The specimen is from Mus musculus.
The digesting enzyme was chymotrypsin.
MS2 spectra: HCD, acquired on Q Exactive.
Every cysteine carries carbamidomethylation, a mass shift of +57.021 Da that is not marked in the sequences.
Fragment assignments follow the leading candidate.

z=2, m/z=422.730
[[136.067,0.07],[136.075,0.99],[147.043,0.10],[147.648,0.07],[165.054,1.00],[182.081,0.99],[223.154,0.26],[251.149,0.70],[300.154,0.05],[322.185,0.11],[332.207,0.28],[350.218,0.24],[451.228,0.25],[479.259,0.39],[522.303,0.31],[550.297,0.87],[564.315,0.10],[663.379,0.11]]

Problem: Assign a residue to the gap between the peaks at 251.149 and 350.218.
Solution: A difference of 99.069 is observed; it matches valine (V), residue mass 99.068.

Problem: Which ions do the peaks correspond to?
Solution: y1+ = 182.081 | b2+ = 251.149 | b3+ = 350.218 | b4+ = 479.259 | b5+ = 550.297 | b6+ = 663.379 | b3-H2O+ = 332.207 | a2+ = 223.154 | a5+ = 522.303 | internal VEA = 300.154 | Imm-Y = 136.075

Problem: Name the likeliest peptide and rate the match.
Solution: HLVEALY
Conf.: 99%

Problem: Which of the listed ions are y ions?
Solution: y1.

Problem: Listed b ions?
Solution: b2, b3, b4, b5 and b6.

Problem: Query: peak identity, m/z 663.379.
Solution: m/z 663.379 represents b6+, namely the first 6 residues (HLVEAL), charge 1+.

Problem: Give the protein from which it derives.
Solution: Insulin-1 (Ins1, P01325), residues 34 to 40 (other genes whose proteins hold it: 1).